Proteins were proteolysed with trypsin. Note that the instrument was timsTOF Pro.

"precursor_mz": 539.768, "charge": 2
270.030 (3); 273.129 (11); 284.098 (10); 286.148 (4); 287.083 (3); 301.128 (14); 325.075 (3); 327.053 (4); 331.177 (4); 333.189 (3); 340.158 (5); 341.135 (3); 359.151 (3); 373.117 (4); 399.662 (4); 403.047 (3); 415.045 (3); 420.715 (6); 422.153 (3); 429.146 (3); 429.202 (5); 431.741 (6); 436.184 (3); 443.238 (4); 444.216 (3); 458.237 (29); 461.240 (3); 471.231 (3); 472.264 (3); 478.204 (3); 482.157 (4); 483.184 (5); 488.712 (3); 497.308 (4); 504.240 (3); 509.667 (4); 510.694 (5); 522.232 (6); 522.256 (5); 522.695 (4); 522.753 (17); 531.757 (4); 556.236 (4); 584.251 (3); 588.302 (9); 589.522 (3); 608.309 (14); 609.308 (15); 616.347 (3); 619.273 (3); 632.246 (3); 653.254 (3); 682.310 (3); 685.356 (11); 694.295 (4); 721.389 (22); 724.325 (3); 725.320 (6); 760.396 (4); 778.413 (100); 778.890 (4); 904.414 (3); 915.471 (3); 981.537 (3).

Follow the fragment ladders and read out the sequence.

Charge 2+ and m/z 539.768 put the neutral mass of the precursor at 1077.521 Da.

y ions, from the C-terminus, starting at water plus a proton (19.018):
y(n) 333.189: +314.171 = a gap consistent with K + W
y(n) 461.240: +128.051 = Q
y(n) 608.309: +147.069 = F
y(n) 721.389: +113.080 = L/I
y(n) 778.413: +57.024 = G
y(n) 915.471: +137.058 = H
End of the y ladder to MH+: 163.06 = Y

Reading from the N-terminal end, the b series starts at a proton (1.007):
b2 301.128: +300.121 = a gap consistent with H + Y, or N + W
b4 471.231: +170.103 = a gap consistent with A + V, or G + L/I
b(n) 904.414: +433.183 = an unresolved gap
Taking water and the last b ion from MH+ leaves 156.10 = R

Across the two ladders, b 904.414 to the complement of y 333.189: 158.07 = a gap consistent with A + S, or G + T

From these steps alone: YHGLFQ<158.07>R. L stands for leucine or isoleucine, which have the same mass.

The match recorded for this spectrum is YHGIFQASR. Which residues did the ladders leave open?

Gap 158.07 -> AS (158.069)
Total: 1077.536 Da calculated, 1077.521 Da from the precursor.

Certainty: 0.99
Fragment assignments: 273.129 a2+; 301.128 b2+; 333.189 y3+; 443.238 y4-H2O+; 444.216 y4-NH3+; 458.237 y8++; 461.240 y4+; 471.231 b4+; 608.309 y5+; 721.389 y6+; 760.396 y7-H2O+; 778.413 y7+; 904.414 b8+; 915.471 y8+